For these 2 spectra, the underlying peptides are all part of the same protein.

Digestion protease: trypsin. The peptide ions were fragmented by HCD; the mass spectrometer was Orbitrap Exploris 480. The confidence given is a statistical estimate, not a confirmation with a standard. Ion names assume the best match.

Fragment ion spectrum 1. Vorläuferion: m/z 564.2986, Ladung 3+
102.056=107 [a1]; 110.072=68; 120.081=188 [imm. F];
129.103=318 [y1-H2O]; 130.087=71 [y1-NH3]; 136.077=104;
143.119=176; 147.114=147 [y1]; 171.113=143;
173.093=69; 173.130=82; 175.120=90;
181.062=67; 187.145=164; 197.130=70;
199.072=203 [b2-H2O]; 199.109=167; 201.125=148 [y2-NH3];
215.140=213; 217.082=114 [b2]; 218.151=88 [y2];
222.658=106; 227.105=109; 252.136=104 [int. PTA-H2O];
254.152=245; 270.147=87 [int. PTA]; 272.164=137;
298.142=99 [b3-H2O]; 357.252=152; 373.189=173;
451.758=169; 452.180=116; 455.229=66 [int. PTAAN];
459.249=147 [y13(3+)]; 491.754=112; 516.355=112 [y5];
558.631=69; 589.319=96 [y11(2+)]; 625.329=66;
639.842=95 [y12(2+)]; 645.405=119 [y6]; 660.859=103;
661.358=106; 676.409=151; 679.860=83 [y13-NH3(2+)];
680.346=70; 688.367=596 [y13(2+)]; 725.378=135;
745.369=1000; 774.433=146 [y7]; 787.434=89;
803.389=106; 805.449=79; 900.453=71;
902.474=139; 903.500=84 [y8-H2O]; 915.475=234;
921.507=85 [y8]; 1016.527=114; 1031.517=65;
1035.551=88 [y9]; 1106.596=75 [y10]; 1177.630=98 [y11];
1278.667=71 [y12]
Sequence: ESVPTAANFEEGLKAK (confidence 99%)

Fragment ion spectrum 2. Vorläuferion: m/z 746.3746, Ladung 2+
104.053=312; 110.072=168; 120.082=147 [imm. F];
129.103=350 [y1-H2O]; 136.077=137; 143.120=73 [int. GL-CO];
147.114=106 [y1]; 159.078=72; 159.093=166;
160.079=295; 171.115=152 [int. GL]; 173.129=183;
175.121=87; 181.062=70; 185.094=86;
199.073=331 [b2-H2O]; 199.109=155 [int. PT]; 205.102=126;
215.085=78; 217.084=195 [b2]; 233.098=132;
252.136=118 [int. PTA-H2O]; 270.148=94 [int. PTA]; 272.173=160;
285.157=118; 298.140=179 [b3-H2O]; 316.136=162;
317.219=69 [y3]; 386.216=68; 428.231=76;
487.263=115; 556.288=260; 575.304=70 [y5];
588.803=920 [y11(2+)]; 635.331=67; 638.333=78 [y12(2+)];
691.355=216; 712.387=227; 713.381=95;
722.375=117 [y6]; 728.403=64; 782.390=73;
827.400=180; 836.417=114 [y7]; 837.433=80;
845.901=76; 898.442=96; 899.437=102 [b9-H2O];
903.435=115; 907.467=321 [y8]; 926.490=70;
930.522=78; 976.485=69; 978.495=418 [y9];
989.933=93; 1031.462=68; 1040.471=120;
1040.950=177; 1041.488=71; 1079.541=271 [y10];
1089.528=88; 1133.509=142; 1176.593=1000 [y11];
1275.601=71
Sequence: ESVPTAANFEEGLK (confidence 99%)

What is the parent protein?
4Fe-4S ferredoxin (C3Y92_18550, A0A4P6HSM4, Solidesulfovibrio carbinolicus).

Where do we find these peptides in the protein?
ESVPTAANFEEGLK (35-48), ESVPTAANFEEGLKAK (35-50).

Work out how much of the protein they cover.
6% of the protein: 16 of 258 residues.